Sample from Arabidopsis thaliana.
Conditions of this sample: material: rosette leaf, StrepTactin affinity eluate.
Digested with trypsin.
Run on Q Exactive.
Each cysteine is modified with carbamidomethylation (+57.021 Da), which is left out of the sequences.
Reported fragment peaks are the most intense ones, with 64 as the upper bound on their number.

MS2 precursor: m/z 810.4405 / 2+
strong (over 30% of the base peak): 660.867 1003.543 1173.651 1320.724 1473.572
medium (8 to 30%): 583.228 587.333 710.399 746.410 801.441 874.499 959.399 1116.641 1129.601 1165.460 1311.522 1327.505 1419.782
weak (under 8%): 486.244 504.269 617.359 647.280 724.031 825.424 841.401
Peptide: EAVFGIEKEIEISR 99%
Modifications: none; Formula: C72H118N18O24; Share of listed intensity explained: 75%; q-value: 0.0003; Observed mass: 1618.866 Da
Fragment assignments: 1320.724 y11; 1173.651 y10; 1003.543 y8; 660.867 y11++; 801.441 parent-H2O++; 874.499 y7; 746.410 y6; 1419.782 y12; 1116.641 y9; 710.399 y12++; 587.333 y10++; 617.359 y5; 486.244 b5-H2O; 504.269 y4